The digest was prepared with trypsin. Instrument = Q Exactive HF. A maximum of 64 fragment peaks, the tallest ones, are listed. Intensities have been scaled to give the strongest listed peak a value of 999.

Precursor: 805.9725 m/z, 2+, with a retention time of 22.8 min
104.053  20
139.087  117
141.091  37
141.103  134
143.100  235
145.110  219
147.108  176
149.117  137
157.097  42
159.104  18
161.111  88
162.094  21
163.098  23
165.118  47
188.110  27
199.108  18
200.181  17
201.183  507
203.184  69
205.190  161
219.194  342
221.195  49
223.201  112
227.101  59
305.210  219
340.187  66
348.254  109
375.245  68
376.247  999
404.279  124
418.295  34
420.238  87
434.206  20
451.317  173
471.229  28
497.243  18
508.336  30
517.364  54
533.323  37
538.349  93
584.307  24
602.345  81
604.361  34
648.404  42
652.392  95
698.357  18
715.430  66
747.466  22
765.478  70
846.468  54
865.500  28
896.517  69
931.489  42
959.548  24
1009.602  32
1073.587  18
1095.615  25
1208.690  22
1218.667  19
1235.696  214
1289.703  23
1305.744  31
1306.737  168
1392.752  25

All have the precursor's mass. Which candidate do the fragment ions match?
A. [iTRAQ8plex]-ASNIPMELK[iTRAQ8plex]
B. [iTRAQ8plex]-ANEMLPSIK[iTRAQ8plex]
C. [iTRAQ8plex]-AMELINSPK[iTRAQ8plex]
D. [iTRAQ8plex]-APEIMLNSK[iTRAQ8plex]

[iTRAQ8plex]-APEIMLNSK[iTRAQ8plex] (D). b and y ions matched to peaks: 3 for A, 3 for B, 3 for C and 13 for D.

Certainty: almost certain
Peak identities: imm M = 104.053 | whole tag = 305.210 | int PEI = 340.187 | a1 = 348.254 | b1 = 376.247 | y1 = 451.317 | int PEIM = 471.229 | y2 = 538.349 | int PEIML = 584.307 | b3 = 602.345 | y3 = 652.392 | int PEIMLN = 698.357 | b4 = 715.430 | y4-H2O = 747.466 | y4 = 765.478 | b5 = 846.468 | y5 = 896.517 | b6 = 959.548 | y6 = 1009.602 | b7 = 1073.587 | y8-NH3 = 1218.667 | y8 = 1235.696
Further peaks fit a co-eluting peptide: [iTRAQ8plex]-VIMVGSGGVGK[iTRAQ8plex] (2+, m/z 806.49): y2 = 508.336 | b2 = 517.364 | b3 = 648.404 | y7 = 865.500 | y9 = 1095.615 | y10 = 1208.690